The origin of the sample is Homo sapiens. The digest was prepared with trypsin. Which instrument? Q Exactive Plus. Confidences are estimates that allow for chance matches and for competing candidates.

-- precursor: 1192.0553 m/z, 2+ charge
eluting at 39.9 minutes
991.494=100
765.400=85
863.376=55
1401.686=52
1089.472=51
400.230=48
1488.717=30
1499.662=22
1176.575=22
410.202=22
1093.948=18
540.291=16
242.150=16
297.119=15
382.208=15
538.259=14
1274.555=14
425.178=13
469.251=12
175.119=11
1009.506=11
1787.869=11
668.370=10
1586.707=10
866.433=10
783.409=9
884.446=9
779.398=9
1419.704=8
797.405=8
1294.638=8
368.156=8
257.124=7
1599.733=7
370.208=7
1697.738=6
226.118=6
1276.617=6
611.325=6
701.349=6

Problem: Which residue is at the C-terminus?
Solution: Arginine, i.e. R.

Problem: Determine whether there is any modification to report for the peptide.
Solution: Yes. On the peptide: phosphorylation on S20.

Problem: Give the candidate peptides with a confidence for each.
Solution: {"LQQGAGLESPQGQPEPGAAS[Phospho]PQR": "high"}

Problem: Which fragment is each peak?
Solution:
y1+: 175.119
internal-PQ: 226.118
b2+: 242.150
internal-QQ: 257.124
b3+: 370.208
y3+: 400.230
b4-NH3+: 410.202
y4-H3PO4+: 469.251
b6-NH3+: 538.259
y5-H3PO4+: 540.291
y6-H3PO4+: 611.325
b7+: 668.370
y14-H3PO4++: 701.349
y8-H3PO4+: 765.400
b8-H2O+: 779.398
y8+: 863.376
b9-H2O+: 866.433
b9+: 884.446
y10-H3PO4+: 991.494
y10+: 1089.472
y12-H3PO4+: 1176.575
y12+: 1274.555
b13-H2O+: 1276.617
b13+: 1294.638
y14-H3PO4+: 1401.686
y15-H3PO4+: 1488.717
y14+: 1499.662
y15+: 1586.707
y16-H2O+: 1697.738
y18-H3PO4+: 1787.869